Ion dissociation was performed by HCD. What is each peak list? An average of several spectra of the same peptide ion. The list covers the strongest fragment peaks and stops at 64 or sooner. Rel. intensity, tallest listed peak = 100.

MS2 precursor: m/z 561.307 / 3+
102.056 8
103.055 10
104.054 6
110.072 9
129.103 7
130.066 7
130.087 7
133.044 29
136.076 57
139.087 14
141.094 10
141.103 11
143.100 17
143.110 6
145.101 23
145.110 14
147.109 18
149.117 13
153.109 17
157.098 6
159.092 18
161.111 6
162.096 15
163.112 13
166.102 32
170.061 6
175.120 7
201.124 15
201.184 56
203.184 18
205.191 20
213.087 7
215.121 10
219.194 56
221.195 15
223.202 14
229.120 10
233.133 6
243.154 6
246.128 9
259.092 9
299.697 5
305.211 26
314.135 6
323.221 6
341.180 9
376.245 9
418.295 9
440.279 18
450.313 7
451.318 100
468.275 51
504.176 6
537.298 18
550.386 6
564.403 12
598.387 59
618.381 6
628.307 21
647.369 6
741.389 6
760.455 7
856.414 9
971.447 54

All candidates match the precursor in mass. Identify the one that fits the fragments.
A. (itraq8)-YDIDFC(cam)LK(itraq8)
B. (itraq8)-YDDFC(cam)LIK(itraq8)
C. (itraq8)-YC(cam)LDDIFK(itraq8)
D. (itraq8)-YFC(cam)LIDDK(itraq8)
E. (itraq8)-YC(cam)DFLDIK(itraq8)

The answer is (itraq8)-YC(cam)LDDIFK(itraq8), option C.

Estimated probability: 99%
Ion assignments: 451.32 [y(1)]; 598.39 [y(2)]; 299.70 [y(2) 2+]; 468.28 [b(1)]; 628.31 [b(2)]; 741.39 [b(3)]; 856.41 [b(4)]; 971.45 [b(5)]; 440.28 [a(1)]; 504.18 [int C(cam)LDD]; 133.04 [imm(C(cam))]; 136.08 [imm(Y)]; 305.21 [intact tag]